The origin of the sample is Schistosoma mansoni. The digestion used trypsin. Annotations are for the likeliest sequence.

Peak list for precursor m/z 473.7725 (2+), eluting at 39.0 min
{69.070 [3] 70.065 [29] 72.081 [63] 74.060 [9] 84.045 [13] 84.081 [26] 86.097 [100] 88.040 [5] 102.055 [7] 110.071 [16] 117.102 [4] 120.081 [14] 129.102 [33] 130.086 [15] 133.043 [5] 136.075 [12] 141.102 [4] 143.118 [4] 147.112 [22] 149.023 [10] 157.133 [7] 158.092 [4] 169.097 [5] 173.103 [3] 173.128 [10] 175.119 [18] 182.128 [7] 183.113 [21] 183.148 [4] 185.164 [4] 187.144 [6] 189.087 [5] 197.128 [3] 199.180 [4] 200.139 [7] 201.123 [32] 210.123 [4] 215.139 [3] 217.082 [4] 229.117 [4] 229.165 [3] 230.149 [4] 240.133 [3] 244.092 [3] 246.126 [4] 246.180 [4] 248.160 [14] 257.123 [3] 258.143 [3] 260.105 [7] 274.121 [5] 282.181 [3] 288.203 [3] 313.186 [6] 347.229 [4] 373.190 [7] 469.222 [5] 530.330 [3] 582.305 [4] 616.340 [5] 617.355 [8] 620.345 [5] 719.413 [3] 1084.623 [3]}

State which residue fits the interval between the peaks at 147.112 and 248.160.
The separation is 101.048, consistent with threonine (T) at residue mass 101.048.

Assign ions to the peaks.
[(147.112, "y1 +K"), (248.160, "y2 +T"), (347.229, "y3 +V"), (620.345, "y5 +C[Carbamidomethyl]L"), (719.413, "y6 +V"), (129.102, "y1-H2O"), (130.086, "y1-NH3"), (230.149, "y2-H2O"), (210.123, "b2-H2O"), (469.222, "b4-H2O"), (582.305, "b5-H2O"), (200.139, "a2"), (373.190, "internal-VC[Carbamidomethyl]L"), (72.081, "immonium V"), (74.060, "immonium T"), (84.045, "immonium Q-NH3"), (84.081, "immonium K-NH3"), (86.097, "immonium L/I"), (133.043, "immonium C(cam)")]

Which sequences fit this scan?
QVVC[Carbamidomethyl]LVTK (confidence 99%)

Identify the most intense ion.
For m/z 86.097, the assignment is immonium L/I: the immonium ion of leucine or isoleucine.

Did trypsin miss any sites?
Missed sites: 0.